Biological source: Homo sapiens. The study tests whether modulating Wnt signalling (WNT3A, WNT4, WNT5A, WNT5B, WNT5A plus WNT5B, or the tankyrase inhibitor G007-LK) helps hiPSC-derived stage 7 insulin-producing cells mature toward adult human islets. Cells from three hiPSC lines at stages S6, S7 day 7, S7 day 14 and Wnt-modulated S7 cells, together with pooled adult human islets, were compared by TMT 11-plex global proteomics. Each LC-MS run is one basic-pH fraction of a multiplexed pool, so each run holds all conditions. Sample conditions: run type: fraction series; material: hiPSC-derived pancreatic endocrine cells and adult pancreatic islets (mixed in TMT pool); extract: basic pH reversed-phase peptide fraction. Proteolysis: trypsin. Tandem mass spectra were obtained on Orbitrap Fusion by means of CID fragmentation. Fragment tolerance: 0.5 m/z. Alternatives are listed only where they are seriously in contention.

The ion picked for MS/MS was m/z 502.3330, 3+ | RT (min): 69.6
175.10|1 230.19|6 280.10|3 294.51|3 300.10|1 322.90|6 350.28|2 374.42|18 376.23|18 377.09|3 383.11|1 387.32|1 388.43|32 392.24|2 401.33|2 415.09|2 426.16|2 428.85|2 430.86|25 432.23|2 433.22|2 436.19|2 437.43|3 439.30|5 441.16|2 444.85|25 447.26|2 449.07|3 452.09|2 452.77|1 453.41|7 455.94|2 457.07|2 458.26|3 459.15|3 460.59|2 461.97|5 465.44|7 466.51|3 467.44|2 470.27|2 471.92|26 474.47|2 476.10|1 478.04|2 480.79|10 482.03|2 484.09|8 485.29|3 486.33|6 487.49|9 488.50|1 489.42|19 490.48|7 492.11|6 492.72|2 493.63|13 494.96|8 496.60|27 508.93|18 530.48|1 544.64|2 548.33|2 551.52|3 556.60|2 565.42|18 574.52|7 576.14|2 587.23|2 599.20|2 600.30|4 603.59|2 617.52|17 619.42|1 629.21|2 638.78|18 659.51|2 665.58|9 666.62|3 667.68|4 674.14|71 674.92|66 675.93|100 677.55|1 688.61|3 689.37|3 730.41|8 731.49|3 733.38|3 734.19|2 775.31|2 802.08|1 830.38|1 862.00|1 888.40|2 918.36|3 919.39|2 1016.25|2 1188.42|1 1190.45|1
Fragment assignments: 376.23: y(1), 489.42: y(2), 617.52: y(3), 730.41: y(4), 322.90: b(2)++, 388.43: b(3)++, 444.85: b(4)++, 508.93: b(5)++, 565.42: b(6)++, 496.60: parent-H2O+++, 377.09: y(1) M+1, 490.48: y(2) M+1, 731.49: y(4) M+1
Match: (tmt)-K(tmt)GMLQLK(tmt)
How sure: 0.99
Modified residues: a TMT 6/10/11-plex tag on the N-terminus, a TMT 6/10/11-plex tag on K1 and a TMT 6/10/11-plex tag on K7
Chemical formula: C60[13C]12H128N13[15N]3O15S
Mass error: -0.5 ppm
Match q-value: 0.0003
Protein match: Focal adhesion kinase 1 (PTK2, Q05397)
Protein's organism: Homo sapiens
Measured neutral mass: 1503.977 Da
Order taken from the database: K1-G2